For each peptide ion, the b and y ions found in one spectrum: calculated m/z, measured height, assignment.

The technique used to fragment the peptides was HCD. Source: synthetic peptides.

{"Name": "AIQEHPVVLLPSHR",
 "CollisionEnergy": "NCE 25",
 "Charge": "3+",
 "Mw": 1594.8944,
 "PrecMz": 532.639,
 "peakList": [[175.12, 12, "y1"], [185.13, 13, "b2"], [248.63, 42, "y4²⁺"], [305.18, 8, "y5²⁺"], [312.18, 1, "y2"], [313.19, 2, "b3"], [361.72, 2, "y6²⁺"], [388.21, 2, "b7²⁺"], [399.21, 3, "y3"], [411.25, 1, "y7²⁺"], [437.74, 10, "b8²⁺"], [442.23, 1, "b4"], [494.28, 18, "b9²⁺"], [496.26, 100, "y4"], [509.31, 2, "y9²⁺"], [550.83, 3, "b10²⁺"], [577.84, 5, "y10²⁺"], [579.29, 3, "b5"], [609.35, 6, "y5"], [642.36, 6, "y11²⁺"], [642.87, 3, "b12²⁺"], [706.39, 25, "y12²⁺"], [722.43, 4, "y6"], [762.94, 1, "y13²⁺"], [775.41, 3, "b7"], [821.50, 2, "y7"], [874.48, 14, "b8"], [987.56, 22, "b9"], [1017.62, 3, "y9"], [1100.65, 5, "b10"]]}

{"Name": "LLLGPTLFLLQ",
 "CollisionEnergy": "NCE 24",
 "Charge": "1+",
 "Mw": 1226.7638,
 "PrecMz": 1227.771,
 "peakList": [[397.28, 2, "b4"], [595.38, 14, "b6"], [633.40, 3, "y5"], [708.47, 29, "b7"], [831.50, 14, "y7"], [855.53, 81, "b8"], [888.52, 24, "y8"], [968.62, 100, "b9"], [1001.60, 16, "y9"], [1081.70, 68, "b10"]]}

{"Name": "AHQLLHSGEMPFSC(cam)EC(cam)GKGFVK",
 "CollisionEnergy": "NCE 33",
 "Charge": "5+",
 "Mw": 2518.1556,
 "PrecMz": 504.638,
 "peakList": [[105.06, 1, "b2²⁺"], [147.11, 25, "y1"], [197.13, 4, "y3²⁺"], [209.10, 23, "b2"], [246.18, 5, "y2"], [337.16, 6, "b3"], [391.18, 2, "y10³⁺"], [394.21, 5, "b7²⁺"], [422.72, 7, "b8²⁺"], [462.73, 3, "y8²⁺"], [472.55, 3, "y12³⁺"], [479.23, 5, "b13³⁺"], [487.25, 100, "b9²⁺"], [542.75, 13, "y9²⁺"], [552.77, 26, "b10²⁺"], [563.33, 6, "b5"], [586.27, 34, "y10²⁺"], [601.29, 3, "b11²⁺"], [635.39, 6, "y6"], [659.80, 9, "y11²⁺"], [700.39, 7, "b6"], [708.33, 7, "y12²⁺"], [795.42, 9, "y7"], [924.46, 9, "y8"], [973.48, 8, "b9"], [1171.52, 3, "y10"]]}

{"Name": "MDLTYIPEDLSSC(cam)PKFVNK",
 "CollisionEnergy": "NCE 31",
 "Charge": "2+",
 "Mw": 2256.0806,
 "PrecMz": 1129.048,
 "peakList": [[247.07, 4, "b2"], [261.16, 4, "y2"], [360.16, 5, "b3"], [461.21, 8, "b4"], [624.27, 15, "b5"], [732.44, 11, "y6"], [737.35, 3, "b6"], [760.87, 17, "y13²⁺"], [817.42, 4, "y14²⁺"], [892.47, 4, "y7"], [1066.54, 6, "y9"], [1179.62, 7, "y10"], [1294.65, 4, "y11"], [1423.69, 3, "y12"], [1520.74, 100, "y13"], [1633.83, 8, "y14"], [1796.89, 3, "y15"]]}

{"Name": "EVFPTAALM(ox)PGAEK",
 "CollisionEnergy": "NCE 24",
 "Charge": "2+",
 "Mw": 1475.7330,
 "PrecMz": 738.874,
 "peakList": [[147.11, 1, "y1"], [229.12, 32, "b2"], [276.16, 2, "y2"], [347.19, 1, "y3"], [376.19, 10, "b3"], [404.21, 1, "y4"], [416.72, 1, "y8²⁺"], [452.23, 1, "y9²⁺"], [473.24, 1, "b4"], [501.27, 19, "y5"], [502.76, 1, "y10²⁺"], [551.28, 100, "y11²⁺"], [574.29, 1, "b5"], [624.82, 66, "y12²⁺"], [645.32, 2, "b6"], [648.30, 7, "y6"], [716.36, 2, "b7"], [761.39, 10, "y7"], [829.45, 1, "b8"], [832.42, 15, "y8"], [903.46, 11, "y9"], [976.48, 2, "b9"], [1004.51, 7, "y10"], [1101.56, 45, "y11"], [1201.59, 1, "b12"], [1248.63, 4, "y12"], [1330.63, 1, "b13"]]}

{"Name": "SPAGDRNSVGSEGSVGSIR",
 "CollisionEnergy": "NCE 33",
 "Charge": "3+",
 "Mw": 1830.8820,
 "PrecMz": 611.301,
 "peakList": [[175.12, 20, "y1"], [185.09, 33, "b2"], [256.13, 13, "b3"], [288.20, 4, "y2"], [349.66, 12, "b7²⁺"], [375.24, 7, "y3"], [393.18, 19, "b8²⁺"], [432.26, 38, "y4"], [471.23, 6, "b10²⁺"], [531.32, 16, "y5"], [607.77, 7, "b13²⁺"], [618.36, 15, "y6"], [675.38, 69, "y7"], [698.32, 6, "b7"], [702.86, 7, "y14²⁺"], [760.38, 12, "y15²⁺"], [785.35, 23, "b8"], [788.89, 53, "y16²⁺"], [804.42, 19, "y8"], [824.41, 100, "y17²⁺"], [884.42, 14, "b9"], [891.45, 11, "y9"], [941.44, 7, "b10"], [948.47, 49, "y10"], [1028.48, 7, "b11"]]}

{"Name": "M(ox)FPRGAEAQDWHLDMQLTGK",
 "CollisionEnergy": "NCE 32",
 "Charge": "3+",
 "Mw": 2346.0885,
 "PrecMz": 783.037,
 "peakList": [[147.11, 77, "y1"], [204.13, 62, "y2"], [305.18, 60, "y3"], [418.27, 25, "y4"], [521.77, 49, "y9²⁺"], [614.81, 25, "y10²⁺"], [677.37, 29, "y6"], [778.36, 32, "b13²⁺"], [792.39, 62, "y7"], [835.87, 72, "b14²⁺"], [836.39, 36, "y14²⁺"], [905.48, 62, "y8"], [965.42, 79, "b16²⁺"], [1004.46, 20, "b9"], [1021.96, 27, "b17²⁺"], [1042.54, 57, "y9"], [1119.49, 100, "b10"], [1305.57, 42, "b11"]]}

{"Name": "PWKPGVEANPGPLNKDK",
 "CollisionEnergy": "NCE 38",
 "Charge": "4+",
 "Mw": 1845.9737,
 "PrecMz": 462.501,
 "peakList": [[147.11, 29, "y1"], [262.14, 26, "y2"], [284.14, 29, "b2"], [333.19, 7, "b6²⁺"], [357.71, 20, "y6²⁺"], [390.23, 18, "y3"], [397.71, 10, "b7²⁺"], [412.23, 14, "b3"], [433.23, 36, "b8²⁺"], [434.75, 17, "y8²⁺"], [490.25, 100, "b9²⁺"], [504.28, 44, "y4"], [529.29, 6, "b15³⁺"], [617.36, 33, "y5"], [665.38, 6, "b6"], [714.41, 71, "y6"], [718.38, 6, "y14²⁺"], [771.44, 25, "y7"], [794.42, 7, "b7"], [865.46, 11, "b8"], [868.49, 12, "y8"]]}

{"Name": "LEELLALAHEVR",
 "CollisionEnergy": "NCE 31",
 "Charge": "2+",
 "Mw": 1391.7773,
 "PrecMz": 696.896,
 "peakList": [[175.12, 8, "y1"], [243.13, 59, "b2"], [274.19, 18, "y2"], [362.71, 2, "y6²⁺"], [372.18, 74, "b3"], [398.23, 5, "y7²⁺"], [403.23, 9, "y3"], [454.77, 9, "y8²⁺"], [485.26, 34, "b4"], [511.31, 10, "y9²⁺"], [540.29, 29, "y4"], [575.83, 21, "y10²⁺"], [598.34, 8, "b5"], [611.33, 52, "y5"], [640.35, 12, "y11²⁺"], [669.38, 13, "b6"], [724.41, 53, "y6"], [782.47, 3, "b7"], [795.45, 100, "y7"], [853.50, 2, "b8"], [908.53, 57, "y8"], [990.56, 2, "b9"], [1021.62, 16, "y9"], [1119.60, 4, "b10"], [1150.66, 21, "y10"], [1218.67, 2, "b11"], [1279.70, 2, "y11"]]}

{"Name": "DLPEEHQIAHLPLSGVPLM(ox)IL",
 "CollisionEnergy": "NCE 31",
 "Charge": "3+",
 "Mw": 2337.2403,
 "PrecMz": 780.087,
 "peakList": [[132.10, 9, "y1"], [229.12, 11, "b2"], [245.19, 35, "y2"], [326.17, 3, "b3"], [392.22, 8, "y3"], [585.78, 6, "b10²⁺"], [602.36, 19, "y5"], [642.32, 13, "b11²⁺"], [747.39, 11, "b13²⁺"], [790.91, 5, "b14²⁺"], [819.42, 42, "b15²⁺"], [868.95, 100, "b16²⁺"], [917.48, 7, "b17²⁺"], [974.02, 28, "b18²⁺"], [1033.49, 4, "b9"], [1047.54, 22, "b19²⁺"], [1283.64, 9, "b11"]]}

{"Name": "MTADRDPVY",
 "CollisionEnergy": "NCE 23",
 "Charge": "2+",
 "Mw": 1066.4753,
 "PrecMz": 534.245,
 "peakList": [[182.08, 78, "y1"], [233.10, 35, "b2"], [281.15, 4, "y2"], [304.13, 1, "b3"], [345.65, 6, "b6²⁺"], [378.20, 11, "y3"], [394.17, 44, "b7²⁺"], [418.20, 1, "y7²⁺"], [419.16, 2, "b4"], [443.71, 71, "b8²⁺"], [468.72, 5, "y8²⁺"], [493.23, 2, "y4"], [575.26, 3, "b5"], [649.33, 3, "y5"], [690.29, 22, "b6"], [764.36, 12, "y6"], [787.34, 29, "b7"], [835.39, 67, "y7"], [886.41, 100, "b8"], [936.44, 33, "y8"]]}

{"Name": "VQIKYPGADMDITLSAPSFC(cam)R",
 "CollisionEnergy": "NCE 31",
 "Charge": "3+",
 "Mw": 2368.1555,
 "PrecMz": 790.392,
 "peakList": [[175.12, 10, "y1"], [228.13, 38, "b2"], [333.66, 9, "y5²⁺"], [335.15, 2, "y2"], [341.22, 10, "b3"], [469.31, 3, "b4"], [482.22, 2, "y3"], [486.76, 5, "b9²⁺"], [569.25, 2, "y4"], [609.79, 24, "b11²⁺"], [632.38, 19, "b5"], [666.30, 100, "y5"], [716.86, 8, "b13²⁺"], [737.34, 38, "y6"], [773.40, 3, "b14²⁺"], [824.37, 89, "y7"], [852.44, 7, "b16²⁺"], [937.46, 30, "y8"], [972.51, 10, "b9"], [1038.50, 37, "y9"], [1103.56, 2, "b10"], [1151.59, 2, "y10"], [1218.58, 19, "b11"], [1331.67, 3, "b12"]]}

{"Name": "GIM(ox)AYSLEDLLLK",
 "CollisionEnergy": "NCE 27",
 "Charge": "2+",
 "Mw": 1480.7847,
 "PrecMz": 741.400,
 "peakList": [[147.11, 9, "y1"], [171.11, 17, "b2"], [260.20, 13, "y2"], [318.15, 61, "b3"], [373.28, 9, "y3"], [389.19, 30, "b4"], [486.36, 7, "y4"], [547.31, 1, "y9²⁺"], [552.25, 14, "b5"], [601.39, 9, "y5"], [639.28, 4, "b6"], [656.35, 56, "y11²⁺"], [712.89, 2, "y12²⁺"], [730.43, 22, "y6"], [752.36, 1, "b7"], [843.52, 26, "y7"], [881.41, 1, "b8"], [930.55, 100, "y8"], [996.43, 1, "b9"], [1093.61, 73, "y9"], [1109.52, 2, "b10"], [1164.65, 66, "y10"], [1222.60, 2, "b11"], [1311.69, 16, "y11"], [1335.69, 1, "b12"]]}